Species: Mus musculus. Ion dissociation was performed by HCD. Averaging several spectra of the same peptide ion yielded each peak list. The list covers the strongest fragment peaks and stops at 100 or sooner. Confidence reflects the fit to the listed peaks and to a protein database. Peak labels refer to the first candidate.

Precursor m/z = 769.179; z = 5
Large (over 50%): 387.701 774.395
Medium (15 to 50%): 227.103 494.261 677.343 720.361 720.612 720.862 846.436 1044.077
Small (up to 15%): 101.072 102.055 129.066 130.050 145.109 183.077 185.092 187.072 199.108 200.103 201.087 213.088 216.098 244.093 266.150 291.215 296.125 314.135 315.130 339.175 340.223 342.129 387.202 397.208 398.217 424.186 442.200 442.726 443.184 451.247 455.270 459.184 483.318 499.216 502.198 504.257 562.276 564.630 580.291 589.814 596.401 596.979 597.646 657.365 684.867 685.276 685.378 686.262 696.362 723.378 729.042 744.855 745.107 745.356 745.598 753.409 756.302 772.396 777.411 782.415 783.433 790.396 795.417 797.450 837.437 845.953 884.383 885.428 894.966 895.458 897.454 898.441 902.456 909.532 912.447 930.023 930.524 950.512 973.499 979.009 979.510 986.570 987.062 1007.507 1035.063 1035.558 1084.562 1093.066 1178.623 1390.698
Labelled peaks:
774.395 → y5+
387.701 → y5++
677.343 → y4+
494.261 → int PPALD
846.436 → b12++
227.103 → int PE
1044.077 → b17-H3PO4++
451.247 → y2+
1007.507 → b7+
339.175 → y4++
1093.066 → b17++
777.411 → b5-H2O+
797.450 → b12-H3PO4++
909.532 → b7-H3PO4+
979.510 → a7+
885.428 → y6-NH3+
101.072 → imm Q
314.135 → int TPD
199.108 → int TP
979.009 → b15++
504.257 → b7++
244.093 → int GGE
291.215 → y1+
596.979 → b13+++
1035.558 → b16++
102.055 → imm E
315.130 → int GGEA
580.291 → y3+
930.524 → b15-H3PO4++ M+1
200.103 → int AQ
729.042 → b17+++
987.062 → b16-H3PO4++ M+1
187.072 → int GE
596.401 → b4-H3PO4+
266.150 → int PPA
216.098 → int SQ
296.125 → int TPD-H2O
442.200 → int PESQ
930.023 → b15-H3PO4++
455.270 → b7-H3PO4++
213.088 → int PD
397.208 → int PALD
895.458 → b13++ M+1
442.726 → y6-H2O++
782.415 → int PEK[+144.1021]GEP
564.630 → b12+++
973.499 → y7+
398.217 → b5++
342.129 → int DPE
986.570 → b16-H3PO4++
145.109 → cleaved tag
483.318 → b3-H3PO4+
562.276 → y3-H2O+
183.077 → int EA-H2O
499.216 → int PESQG
201.087 → int EA
902.456 → y6+
894.966 → b13++
753.409 → b10++
837.437 → b12-H2O++
185.092 → int PD-CO
Peptide call: [+144.1021]-RLS[+79.9663]LTPDPEK[+144.1021]GEPPALDPESQGGEAQPPEC[+57.0215]K[+144.1021]
ID confidence: likely, 80%
Also possible: [+144.1021]-RLSLT[+79.9663]PDPEK[+144.1021]GEPPALDPESQGGEAQPPEC[+57.0215]K[+144.1021], long shot, 20%
Taxon: Mus musculus